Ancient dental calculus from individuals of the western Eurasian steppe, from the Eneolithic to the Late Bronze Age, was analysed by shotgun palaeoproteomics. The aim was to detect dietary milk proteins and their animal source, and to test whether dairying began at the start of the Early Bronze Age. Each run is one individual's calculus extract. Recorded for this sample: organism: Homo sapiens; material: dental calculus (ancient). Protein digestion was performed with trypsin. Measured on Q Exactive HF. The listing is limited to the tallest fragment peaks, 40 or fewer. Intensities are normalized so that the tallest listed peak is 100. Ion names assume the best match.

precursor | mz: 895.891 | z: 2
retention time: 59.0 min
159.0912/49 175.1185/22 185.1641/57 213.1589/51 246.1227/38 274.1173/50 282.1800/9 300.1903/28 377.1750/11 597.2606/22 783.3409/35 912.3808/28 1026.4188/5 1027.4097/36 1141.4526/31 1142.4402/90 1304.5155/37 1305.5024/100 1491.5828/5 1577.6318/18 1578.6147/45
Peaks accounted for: imm(W) at 159.0912 | y1 at 175.1185 | a2 at 185.1641 | b2 at 213.1589 | int(SW-CO) at 246.1227 | int(SW) at 274.1173 | b3-H2O at 282.1800 | b3 at 300.1903 | y3 at 377.1750 | y5 at 597.2606 | y6 at 783.3409 | y7 at 912.3808 | y8 at 1027.4097 | y9 at 1142.4402 | y10 at 1305.5024 | y11 at 1491.5828 | y12 at 1578.6147
Possible sequences:
* VLSWYDN[Deamidated]EWGYSN[Deamidated]R - 0.98
PTMs: deamidation on N7 and deamidation on N13
Molecular formula: C82H107N19O27
Monoisotopic mass: 1789.7584 Da
Backbone bonds with an ion: 10 of 13
Precursor neutral mass: 1789.767 Da